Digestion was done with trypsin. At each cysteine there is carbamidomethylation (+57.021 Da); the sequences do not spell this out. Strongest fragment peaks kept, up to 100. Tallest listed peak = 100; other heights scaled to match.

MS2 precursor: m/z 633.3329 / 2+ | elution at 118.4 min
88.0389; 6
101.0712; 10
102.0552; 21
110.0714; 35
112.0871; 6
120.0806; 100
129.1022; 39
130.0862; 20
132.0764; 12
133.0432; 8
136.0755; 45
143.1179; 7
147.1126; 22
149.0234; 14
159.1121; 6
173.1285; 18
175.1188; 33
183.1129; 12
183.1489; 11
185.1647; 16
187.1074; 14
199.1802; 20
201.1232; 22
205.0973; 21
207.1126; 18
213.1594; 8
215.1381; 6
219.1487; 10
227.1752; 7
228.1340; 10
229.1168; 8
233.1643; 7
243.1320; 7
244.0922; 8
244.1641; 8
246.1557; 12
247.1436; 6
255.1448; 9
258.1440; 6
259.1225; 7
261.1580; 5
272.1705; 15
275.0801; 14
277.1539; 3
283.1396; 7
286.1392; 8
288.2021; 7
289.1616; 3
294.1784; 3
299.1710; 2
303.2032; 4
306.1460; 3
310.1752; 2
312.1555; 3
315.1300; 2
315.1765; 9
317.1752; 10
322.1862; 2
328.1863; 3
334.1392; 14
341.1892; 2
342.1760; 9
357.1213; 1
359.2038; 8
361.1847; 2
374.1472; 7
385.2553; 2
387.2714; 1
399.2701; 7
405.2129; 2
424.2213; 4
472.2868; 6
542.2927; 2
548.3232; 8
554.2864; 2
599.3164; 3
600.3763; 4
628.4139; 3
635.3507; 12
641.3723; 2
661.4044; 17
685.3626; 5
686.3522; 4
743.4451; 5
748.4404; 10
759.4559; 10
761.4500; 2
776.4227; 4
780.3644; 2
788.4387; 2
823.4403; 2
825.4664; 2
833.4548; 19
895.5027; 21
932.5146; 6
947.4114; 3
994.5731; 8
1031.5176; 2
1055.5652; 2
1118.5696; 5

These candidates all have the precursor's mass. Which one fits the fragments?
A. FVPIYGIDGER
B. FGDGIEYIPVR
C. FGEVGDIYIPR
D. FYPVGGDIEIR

Selected: C, FGEVGDIYIPR. Count the b and y ions that match: 4 for A, 4 for B, 11 for C and 3 for D.

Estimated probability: 99%
Fragment ions: imm(D) 88.0389 | imm(E) 102.0552 | imm(R-NH3) 112.0871 | imm(F) 120.0806 | imm(Y) 136.0755 | y1 175.1188 | b2 205.0973 | y2-NH3 255.1448 | y2 272.1705 | int. GEV 286.1392 | a3 306.1460 | b3 334.1392 | y3 385.2553 | y4 548.3232 | y5 661.4044 | y6 776.4227 | y7 833.4548 | y8 932.5146 | y10 1118.5696